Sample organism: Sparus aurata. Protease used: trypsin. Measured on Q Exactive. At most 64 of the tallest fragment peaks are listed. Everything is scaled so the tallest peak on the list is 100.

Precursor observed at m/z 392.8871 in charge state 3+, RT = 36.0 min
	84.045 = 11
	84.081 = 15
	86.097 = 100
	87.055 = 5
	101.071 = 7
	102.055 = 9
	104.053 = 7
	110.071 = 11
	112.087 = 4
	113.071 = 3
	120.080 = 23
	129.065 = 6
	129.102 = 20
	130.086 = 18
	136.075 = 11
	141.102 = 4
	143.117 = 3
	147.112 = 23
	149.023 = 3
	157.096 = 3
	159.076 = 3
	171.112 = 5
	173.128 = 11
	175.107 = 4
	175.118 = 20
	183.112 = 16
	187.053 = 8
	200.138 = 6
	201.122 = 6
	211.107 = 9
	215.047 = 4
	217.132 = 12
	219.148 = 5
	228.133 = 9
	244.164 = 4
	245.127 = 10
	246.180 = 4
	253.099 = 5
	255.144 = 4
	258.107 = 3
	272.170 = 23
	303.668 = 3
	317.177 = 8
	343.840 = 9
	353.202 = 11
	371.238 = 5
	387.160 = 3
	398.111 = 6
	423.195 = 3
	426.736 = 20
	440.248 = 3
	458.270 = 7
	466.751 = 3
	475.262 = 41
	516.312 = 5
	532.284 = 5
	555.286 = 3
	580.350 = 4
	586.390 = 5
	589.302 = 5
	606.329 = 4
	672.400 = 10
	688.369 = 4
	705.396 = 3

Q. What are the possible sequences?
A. LNPFVTSSRR - 99%

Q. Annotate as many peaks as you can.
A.
imm L/I 86.097
y8++ 475.262
imm F 120.080
y1+ 175.118
y7++ 426.736
VT-H2O internal 183.112
PF-CO internal 217.132
y6++ 353.202
VT-CO internal 173.128
PF internal 245.127
b2+ 228.133
b2-NH3+ 211.107
y8+++ 317.177
VT internal 201.122
a2+ 200.138
imm N 87.055
y9++ 532.284
y5-NH3+ 589.302
imm R-NH3 112.087
y5+ 606.329
y6-NH3+ 688.369
y5++ 303.668
y8-NH3++ 466.751
y6+ 705.396